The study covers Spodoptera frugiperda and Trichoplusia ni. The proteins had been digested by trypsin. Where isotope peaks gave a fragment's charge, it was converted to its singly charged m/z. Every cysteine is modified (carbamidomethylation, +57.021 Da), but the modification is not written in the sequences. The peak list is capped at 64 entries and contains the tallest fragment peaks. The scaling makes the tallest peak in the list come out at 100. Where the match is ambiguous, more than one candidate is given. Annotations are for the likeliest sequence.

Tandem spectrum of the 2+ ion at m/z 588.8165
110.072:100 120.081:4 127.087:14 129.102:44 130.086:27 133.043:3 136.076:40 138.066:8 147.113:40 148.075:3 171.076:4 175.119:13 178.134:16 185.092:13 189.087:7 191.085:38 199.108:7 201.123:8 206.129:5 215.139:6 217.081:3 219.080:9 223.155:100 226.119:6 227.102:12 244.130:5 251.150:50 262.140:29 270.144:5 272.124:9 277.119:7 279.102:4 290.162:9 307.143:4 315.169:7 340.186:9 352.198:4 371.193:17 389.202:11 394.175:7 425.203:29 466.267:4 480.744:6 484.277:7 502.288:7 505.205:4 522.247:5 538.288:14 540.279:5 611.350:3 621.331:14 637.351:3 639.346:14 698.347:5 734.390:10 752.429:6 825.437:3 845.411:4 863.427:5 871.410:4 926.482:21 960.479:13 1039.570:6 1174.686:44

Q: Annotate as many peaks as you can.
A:
147.113 y1
262.140 y2
425.203 y3
538.288 y4
637.351 y5
825.437 y7
926.482 y8
1039.570 y9
251.150 b2
352.198 b3
540.279 b5
639.346 b6
752.429 b7
129.102 y1-18
130.086 y1-17
244.130 y2-18
621.331 b6-18
223.155 a2
611.350 a6
171.076 int TS-18
189.087 int TS
201.123 int TV
215.139 int IT
389.202 int TSTV
110.072 imm. H
136.076 imm. Y

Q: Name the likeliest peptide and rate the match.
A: HITSTVIYDK - 99%

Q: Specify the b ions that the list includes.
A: b2, b3, b5, b6 and b7.